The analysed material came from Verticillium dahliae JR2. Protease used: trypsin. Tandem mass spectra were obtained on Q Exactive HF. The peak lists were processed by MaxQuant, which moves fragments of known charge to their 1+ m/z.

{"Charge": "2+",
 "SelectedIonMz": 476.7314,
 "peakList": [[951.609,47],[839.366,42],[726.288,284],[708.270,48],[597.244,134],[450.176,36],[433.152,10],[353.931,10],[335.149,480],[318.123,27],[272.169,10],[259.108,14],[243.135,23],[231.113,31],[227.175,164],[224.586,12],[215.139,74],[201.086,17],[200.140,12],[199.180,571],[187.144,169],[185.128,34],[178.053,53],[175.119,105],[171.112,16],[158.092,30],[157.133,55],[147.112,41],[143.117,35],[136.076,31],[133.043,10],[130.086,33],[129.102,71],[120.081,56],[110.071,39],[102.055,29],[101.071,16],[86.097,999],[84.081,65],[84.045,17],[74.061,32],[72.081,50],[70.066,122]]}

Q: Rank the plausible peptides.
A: LLEFDC(cam)R (0.99)

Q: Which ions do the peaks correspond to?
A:
175.119	y1
335.149	y2
450.176	y3
597.244	y4
726.288	y5
839.366	y6
227.175	b2
158.092	y1-17
318.123	y2-17
433.152	y3-17
708.270	y5-18
199.180	a2
215.139	int. LE-28
243.135	int. LE
84.045	imm E-18
86.097	imm L/I
102.055	imm E
120.081	imm F
133.043	imm C(cam)

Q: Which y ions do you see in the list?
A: y1, y2, y3, y4, y5 and y6.

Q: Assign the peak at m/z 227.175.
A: Peak m/z 227.175 -> b2: the first 2 residues (LL), charge 1+.

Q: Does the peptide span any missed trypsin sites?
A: No, none.